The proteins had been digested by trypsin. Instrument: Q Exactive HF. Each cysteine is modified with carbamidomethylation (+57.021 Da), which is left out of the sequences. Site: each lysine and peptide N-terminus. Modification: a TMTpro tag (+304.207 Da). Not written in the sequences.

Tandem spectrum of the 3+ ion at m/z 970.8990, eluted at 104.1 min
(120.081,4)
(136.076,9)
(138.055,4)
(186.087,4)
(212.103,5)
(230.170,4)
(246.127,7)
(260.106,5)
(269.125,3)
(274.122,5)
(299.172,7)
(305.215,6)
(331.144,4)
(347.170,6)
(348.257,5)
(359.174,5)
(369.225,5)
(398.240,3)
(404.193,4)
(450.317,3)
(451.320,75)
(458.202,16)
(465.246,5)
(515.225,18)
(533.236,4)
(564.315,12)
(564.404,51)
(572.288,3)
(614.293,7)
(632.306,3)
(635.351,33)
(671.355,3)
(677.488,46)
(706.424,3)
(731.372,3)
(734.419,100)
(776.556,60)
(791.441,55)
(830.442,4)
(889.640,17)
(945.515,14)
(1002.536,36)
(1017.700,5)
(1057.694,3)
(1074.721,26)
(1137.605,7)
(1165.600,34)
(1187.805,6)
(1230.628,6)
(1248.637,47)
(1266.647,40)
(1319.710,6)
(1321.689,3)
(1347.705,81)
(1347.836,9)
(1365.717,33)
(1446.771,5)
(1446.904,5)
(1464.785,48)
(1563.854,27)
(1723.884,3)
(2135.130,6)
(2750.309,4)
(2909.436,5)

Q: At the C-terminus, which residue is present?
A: Lysine (K)

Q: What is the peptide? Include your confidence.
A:
* CVAVGPGGYTVVVCIGQIVLLK: 99%

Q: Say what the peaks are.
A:
* 451.320 = y1
* 564.404 = y2
* 677.488 = y3
* 776.556 = y4
* 889.640 = y5
* 1017.700 = y6
* 1074.721 = y7
* 1187.805 = y8
* 1347.836 = y9
* 1446.904 = y10
* 465.246 = b1
* 564.315 = b2
* 635.351 = b3
* 734.419 = b4
* 791.441 = b5
* 945.515 = b7
* 1002.536 = b8
* 1165.600 = b9
* 1266.647 = b10
* 1365.717 = b11
* 1464.785 = b12
* 1563.854 = b13
* 1723.884 = b14
* 2135.130 = b18
* 1057.694 = y7-17
* 1248.637 = b10-18
* 1347.705 = b11-18
* 1446.771 = b12-18
* 706.424 = a4
* 1137.605 = a9
* 186.087 = internal-GQ
* 212.103 = internal-GPG
* 246.127 = internal-CI-28
* 260.106 = internal-VC
* 269.125 = internal-GPGG
* 274.122 = internal-CI
* 299.172 = internal-IGQ
* 331.144 = internal-CIG
* 359.174 = internal-VVC
* 398.240 = internal-GQIV
* 136.076 = immonium Y
* 305.215 = tag ion

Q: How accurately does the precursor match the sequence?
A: A theoretical m/z of 970.8983 puts the error at +0.7 ppm.

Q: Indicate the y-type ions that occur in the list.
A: y1, y2, y3, y4, y5, y6, y7, y8, y9 and y10.

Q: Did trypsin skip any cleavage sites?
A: No missed cleavages.

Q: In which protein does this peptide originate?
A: WD repeat-containing protein 1 (Wdr1, Q5RKI0), residues 412 to 433.